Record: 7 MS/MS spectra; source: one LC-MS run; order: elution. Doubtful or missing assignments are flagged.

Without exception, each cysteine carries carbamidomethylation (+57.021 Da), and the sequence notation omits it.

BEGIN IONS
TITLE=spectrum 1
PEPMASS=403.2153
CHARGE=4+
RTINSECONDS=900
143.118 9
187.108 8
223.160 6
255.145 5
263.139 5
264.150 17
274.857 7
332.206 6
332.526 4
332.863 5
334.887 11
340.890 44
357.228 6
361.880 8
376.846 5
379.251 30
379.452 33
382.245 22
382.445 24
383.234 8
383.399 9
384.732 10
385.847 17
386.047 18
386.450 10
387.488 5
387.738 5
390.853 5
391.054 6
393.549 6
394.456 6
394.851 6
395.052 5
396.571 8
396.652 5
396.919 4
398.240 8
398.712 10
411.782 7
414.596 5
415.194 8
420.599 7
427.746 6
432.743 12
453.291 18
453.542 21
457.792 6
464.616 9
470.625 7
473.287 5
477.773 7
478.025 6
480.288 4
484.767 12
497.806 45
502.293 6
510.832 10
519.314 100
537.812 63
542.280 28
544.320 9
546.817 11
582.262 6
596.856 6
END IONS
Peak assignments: 264.150 -> y5++ | 415.194 -> b3 +REE | 427.746 -> b7++ | 484.767 -> b8++ +N | 542.280 -> b9++ +D | 255.145 -> y5-H2O++ | 398.712 -> precursor-H2O++++
Likeliest peptide: REEGRLINDGSHVK
Estimated probability: 0.75
Also possible: other, 0.25

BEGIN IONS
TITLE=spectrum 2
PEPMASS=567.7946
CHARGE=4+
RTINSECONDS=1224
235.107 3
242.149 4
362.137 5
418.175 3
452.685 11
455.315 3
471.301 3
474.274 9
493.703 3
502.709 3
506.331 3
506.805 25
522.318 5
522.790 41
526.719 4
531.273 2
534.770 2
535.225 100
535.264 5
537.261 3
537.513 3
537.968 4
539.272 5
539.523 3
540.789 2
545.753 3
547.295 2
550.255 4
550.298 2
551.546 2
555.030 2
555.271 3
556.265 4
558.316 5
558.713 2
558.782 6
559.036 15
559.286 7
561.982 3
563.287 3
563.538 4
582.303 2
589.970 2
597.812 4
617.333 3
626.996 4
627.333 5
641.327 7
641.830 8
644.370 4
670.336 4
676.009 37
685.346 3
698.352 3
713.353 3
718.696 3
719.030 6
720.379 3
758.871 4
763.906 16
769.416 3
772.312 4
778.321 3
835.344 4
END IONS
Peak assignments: 540.789 -> y10++ | 597.812 -> y11++ +N | 641.327 -> y12++ +S | 698.352 -> y13++ +N | 626.996 -> y17+++ | 676.009 -> y18+++ +M(ox) | 718.696 -> y19+++ +Q | 539.272 -> y19++++ | 242.149 -> b2 +IQ | 551.546 -> precursor-CH4SO++++ | 563.287 -> precursor-NH3++++ | 539.523 -> y19++++ isotope | 563.538 -> precursor-NH3++++ isotope | 627.333 -> y17+++ isotope | 641.830 -> y12++ isotope | 719.030 -> y19+++ isotope
Likeliest peptide: IQM(ox)LKQNNSNSTSGKQAVRF via the M+1 peak
Estimated probability: 0.80
Also possible: other, 0.20

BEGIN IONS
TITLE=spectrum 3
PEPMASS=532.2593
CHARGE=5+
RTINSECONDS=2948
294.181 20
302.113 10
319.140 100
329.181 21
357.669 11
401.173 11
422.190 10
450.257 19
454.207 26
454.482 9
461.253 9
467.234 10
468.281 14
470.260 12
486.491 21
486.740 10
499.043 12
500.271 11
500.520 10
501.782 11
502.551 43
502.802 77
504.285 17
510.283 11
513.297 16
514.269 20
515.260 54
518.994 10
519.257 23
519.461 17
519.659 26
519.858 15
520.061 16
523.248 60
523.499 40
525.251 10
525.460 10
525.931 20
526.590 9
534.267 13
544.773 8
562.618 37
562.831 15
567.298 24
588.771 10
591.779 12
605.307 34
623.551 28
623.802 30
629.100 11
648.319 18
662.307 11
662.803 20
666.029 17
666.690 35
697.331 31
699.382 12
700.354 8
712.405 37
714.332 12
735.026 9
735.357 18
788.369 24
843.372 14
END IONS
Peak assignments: 294.181 -> y2 +KF | 454.207 -> y3 +C | 567.298 -> y4 +I | 714.332 -> y5 +M(ox) | 357.669 -> y5++ | 843.372 -> y6 +E | 422.190 -> y6++ | 562.618 -> b15+++ | 605.307 -> b16+++ +Q | 648.319 -> b17+++ +E | 697.331 -> b18+++ +M(ox) | 735.026 -> b19+++ +I | 788.369 -> b20+++ +C | 519.257 -> precursor-CH4SO^5 | 519.461 -> precursor-CH4SO^5 isotope | 519.659 -> precursor-CH4SO^5 2nd isotope | 519.858 -> precursor-CH4SO^5 3rd isotope | 735.357 -> b19+++ isotope
Likeliest peptide: KRSPPSWCKTTGAEVQEM(ox)ICKF via the M+1 peak
Estimated probability: 0.85
Also possible: other, 0.15
Bonds covered: 6 of 21
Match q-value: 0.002
Order not fixed by the main ion series: K1-V15, K21-F22

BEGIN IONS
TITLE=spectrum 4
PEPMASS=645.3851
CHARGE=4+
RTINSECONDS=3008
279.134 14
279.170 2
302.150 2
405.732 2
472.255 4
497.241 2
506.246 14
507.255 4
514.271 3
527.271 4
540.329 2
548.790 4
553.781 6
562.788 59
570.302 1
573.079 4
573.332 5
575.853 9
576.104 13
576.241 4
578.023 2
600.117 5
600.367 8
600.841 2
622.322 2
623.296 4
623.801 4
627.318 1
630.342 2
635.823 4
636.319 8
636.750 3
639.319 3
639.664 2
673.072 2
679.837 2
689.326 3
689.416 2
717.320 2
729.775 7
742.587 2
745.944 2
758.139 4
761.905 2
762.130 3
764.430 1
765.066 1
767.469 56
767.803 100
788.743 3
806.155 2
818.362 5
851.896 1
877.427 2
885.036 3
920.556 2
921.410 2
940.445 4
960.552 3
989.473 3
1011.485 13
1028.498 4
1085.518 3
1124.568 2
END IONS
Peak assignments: 279.134 -> y2 +PY | 960.552 -> y8 | 885.036 -> y15++ | 920.556 -> y16++ +A | 514.271 -> b5 | 405.732 -> b8++ +PKA | 745.944 -> b14++ | 540.329 -> b15+++ +K | 578.023 -> b16+++ +I | 673.072 -> b18+++ +ER | 729.775 -> b20+++ +GL | 767.469 -> b21+++ +I | 497.241 -> b5-NH3 | 767.803 -> b21+++ isotope
Likeliest peptide: RGATQPKAPKITQIKIERGLIPY
Estimated probability: 0.90
Bonds covered: 9 of 22
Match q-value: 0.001
Order not fixed by the main ion series: R1-Q5, P6-K7, P9-I14, E17-R18, G19-L20, P22-Y23

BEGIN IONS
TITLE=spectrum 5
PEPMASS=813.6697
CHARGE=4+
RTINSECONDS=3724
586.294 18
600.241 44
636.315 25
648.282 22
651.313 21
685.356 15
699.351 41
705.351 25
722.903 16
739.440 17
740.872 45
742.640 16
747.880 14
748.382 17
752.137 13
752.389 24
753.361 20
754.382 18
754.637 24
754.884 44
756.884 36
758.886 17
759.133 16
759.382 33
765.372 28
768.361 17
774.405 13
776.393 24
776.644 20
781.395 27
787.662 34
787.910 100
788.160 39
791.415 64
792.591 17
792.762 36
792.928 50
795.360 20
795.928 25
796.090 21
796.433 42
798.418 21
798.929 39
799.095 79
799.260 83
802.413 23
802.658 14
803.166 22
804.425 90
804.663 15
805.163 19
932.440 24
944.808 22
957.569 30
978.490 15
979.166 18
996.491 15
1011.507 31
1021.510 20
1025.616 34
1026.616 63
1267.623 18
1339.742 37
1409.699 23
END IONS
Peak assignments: 957.569 -> y9 | 788.160 -> y29++++ | 586.294 -> b11++ | 932.440 -> b17++ | 996.491 -> b18++ +K | 765.372 -> b21+++ +NST | 944.808 -> b26+++ | 978.490 -> b27+++ +T | 1011.507 -> b28+++ +V | 651.313 -> b12-NH3++
Likeliest peptide: TPGTRNRSVSDFSELTDKNSTPEKALTVSL via the M+1 peak
Estimated probability: 0.60
Also possible: other, 0.40

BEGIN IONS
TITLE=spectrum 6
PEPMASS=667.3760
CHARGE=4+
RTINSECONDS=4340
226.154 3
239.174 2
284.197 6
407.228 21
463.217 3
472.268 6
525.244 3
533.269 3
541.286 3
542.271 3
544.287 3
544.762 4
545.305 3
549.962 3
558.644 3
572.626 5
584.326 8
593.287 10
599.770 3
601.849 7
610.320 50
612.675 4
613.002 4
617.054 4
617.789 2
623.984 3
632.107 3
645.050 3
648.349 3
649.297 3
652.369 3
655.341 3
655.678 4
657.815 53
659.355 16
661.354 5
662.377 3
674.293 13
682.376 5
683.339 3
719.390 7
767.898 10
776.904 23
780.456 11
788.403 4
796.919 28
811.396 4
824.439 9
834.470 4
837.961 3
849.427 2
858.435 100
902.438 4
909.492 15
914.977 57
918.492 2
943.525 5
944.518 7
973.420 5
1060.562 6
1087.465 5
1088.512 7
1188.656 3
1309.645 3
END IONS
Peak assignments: no ion series assigned
Likeliest peptide: no confident match

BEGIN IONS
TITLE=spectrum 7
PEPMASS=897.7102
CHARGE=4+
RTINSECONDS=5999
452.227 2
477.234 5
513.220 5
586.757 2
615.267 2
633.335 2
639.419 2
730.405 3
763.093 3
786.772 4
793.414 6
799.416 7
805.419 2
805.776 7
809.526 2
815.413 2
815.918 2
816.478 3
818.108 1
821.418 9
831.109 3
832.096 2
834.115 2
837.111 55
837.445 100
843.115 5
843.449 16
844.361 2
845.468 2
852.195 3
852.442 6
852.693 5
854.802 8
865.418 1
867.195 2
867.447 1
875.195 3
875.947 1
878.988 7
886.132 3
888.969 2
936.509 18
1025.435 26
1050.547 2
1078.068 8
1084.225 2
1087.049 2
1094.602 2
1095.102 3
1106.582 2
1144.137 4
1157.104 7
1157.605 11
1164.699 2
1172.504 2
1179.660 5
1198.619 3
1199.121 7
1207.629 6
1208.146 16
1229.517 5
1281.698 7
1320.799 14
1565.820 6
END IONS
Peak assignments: 452.227 -> y3 +NRY | 1025.435 -> y8 | 513.220 -> y8++ | 1172.504 -> y9 +F | 586.757 -> y9++ | 1229.517 -> y10 +G | 615.267 -> y10++ | 1094.602 -> b20++ | 1144.137 -> b21++ +V | 763.093 -> b21+++ | 1179.660 -> b22++ +A | 786.772 -> b22+++ | 805.776 -> b23+++ +G | 1281.698 -> b24++ +F | 854.802 -> b24+++ | 837.445 -> b15-NH3++ | 936.509 -> b17-NH3++ | 1095.102 -> b20++ isotope
Likeliest peptide: VIITNENPRLEDPAKVVADIVAGFPDDM(ox)VNRY via the M+1 peak
Estimated probability: 0.60
Also possible: other, 0.40

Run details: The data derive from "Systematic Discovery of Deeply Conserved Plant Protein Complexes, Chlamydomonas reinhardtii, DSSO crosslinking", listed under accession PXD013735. Origin (species): Chlamydomonas reinhardtii. Recorded for this sample: run type: fraction series; strain: UTEX 90; material: whole-cell native extract; treatment: DSSO crosslinking (0.5 mM, 1 hour); extract: size exclusion chromatography fraction of native extract; fraction: SEC fraction 6. The protein sample was treated with chymotrypsin for digestion. Instrument and fragmentation method: Orbitrap Fusion Lumos, CID.